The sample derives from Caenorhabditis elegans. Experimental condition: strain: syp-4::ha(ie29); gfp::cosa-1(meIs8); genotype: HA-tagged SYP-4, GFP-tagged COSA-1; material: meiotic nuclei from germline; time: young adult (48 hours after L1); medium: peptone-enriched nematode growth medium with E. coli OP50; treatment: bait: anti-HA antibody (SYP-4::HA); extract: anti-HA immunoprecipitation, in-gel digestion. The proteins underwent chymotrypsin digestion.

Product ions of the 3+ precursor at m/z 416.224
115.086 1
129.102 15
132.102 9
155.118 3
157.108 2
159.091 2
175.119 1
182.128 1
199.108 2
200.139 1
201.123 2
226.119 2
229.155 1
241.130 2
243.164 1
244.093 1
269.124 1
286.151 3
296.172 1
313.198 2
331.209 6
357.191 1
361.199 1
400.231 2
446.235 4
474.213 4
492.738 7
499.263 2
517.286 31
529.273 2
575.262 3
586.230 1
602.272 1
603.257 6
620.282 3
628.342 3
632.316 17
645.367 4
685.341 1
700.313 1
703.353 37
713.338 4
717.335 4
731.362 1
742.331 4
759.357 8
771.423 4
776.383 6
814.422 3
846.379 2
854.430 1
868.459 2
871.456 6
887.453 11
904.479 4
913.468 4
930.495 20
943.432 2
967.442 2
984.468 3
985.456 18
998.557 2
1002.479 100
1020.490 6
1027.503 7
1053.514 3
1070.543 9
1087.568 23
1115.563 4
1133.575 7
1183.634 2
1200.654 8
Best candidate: REGMERKDLL
Conf.: confident
Explained intensity: 44%
Bonds covered: 7 of 9
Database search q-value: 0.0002
Organism: Caenorhabditis elegans
Observed mass: 1245.650 Da
Peptide ends: one end was not made by the enzyme
Residues the ladder does not order: R1-E2, G3-M4
Identified fragments:
132.102 y1
269.124 b2-NH3
286.151 b2
400.231 internal RKD
474.213 b4
492.738 b8-H2O^2
529.273 internal ERKD
575.262 a5
586.230 b5-NH3
603.257 b5
731.362 a6
742.331 b6-NH3
759.357 b6
887.453 b7
984.468 b8-H2O
985.456 b8-NH3
1002.479 b8
1087.568 a9
1115.563 b9